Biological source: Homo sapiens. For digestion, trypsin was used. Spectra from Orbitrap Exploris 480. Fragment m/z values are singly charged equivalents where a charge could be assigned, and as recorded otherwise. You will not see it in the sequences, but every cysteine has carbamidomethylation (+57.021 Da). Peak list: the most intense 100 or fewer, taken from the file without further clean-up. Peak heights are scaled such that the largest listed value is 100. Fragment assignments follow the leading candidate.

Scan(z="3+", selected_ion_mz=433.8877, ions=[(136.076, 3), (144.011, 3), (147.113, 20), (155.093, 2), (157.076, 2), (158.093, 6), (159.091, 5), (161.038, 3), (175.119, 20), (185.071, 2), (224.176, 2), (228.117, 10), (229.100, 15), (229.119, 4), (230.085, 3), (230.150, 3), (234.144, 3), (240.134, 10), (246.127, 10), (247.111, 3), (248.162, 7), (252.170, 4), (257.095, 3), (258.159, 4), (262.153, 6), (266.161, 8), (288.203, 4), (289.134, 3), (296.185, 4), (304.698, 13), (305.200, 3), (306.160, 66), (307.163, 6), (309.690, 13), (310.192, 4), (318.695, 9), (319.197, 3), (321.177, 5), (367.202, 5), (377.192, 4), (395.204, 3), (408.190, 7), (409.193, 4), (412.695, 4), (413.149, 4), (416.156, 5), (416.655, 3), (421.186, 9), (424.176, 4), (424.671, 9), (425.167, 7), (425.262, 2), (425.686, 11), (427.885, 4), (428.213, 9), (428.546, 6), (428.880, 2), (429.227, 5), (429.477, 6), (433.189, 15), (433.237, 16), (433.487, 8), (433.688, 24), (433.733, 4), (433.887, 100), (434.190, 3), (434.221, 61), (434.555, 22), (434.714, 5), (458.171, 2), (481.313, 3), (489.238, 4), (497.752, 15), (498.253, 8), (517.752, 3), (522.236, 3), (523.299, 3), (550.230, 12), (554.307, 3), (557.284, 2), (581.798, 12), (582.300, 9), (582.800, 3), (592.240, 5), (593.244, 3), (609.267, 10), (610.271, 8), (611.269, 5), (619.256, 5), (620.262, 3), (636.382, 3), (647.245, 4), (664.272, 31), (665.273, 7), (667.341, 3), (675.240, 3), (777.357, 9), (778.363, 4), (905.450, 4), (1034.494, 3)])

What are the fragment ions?
175.119 y1, 306.160 y2, 421.186 y3, 550.230 y4, 664.272 y5, 777.357 y6, 905.450 y7, 1034.494 y8, 517.752 y8^2, 581.798 y9^2, 266.161 b2, 395.204 b3, 523.299 b4, 262.153 b4^2, 636.382 b5, 318.695 b5^2, 497.752 b8^2, 158.093 y1-NH3, 289.134 y2-NH3, 647.245 y5-NH3, 377.192 b3-H2O, 309.690 b5-H2O^2, 489.238 b8-NH3^2, 427.885 precursor-H2O^3, 428.213 precursor-NH3^3, 433.887 precursor^3, 307.163 y2 13C, 310.192 b5-H2O^2 13C, 319.197 b5^2 13C, 428.546 precursor-NH3^3 13C, 428.880 precursor-NH3^3 13C2, 434.221 precursor^3 13C, 434.555 precursor^3 13C2, 498.253 b8^2 13C, 582.300 y9^2 13C, 582.800 y9^2 13C2, 665.273 y5 13C, 778.363 y6 13C

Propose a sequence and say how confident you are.
HKEKINEDMR
Probability: 99%

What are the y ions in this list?
y1, y2, y3, y4, y5, y6, y7, y8 and y9.

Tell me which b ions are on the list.
b2, b3, b4, b5 and b8.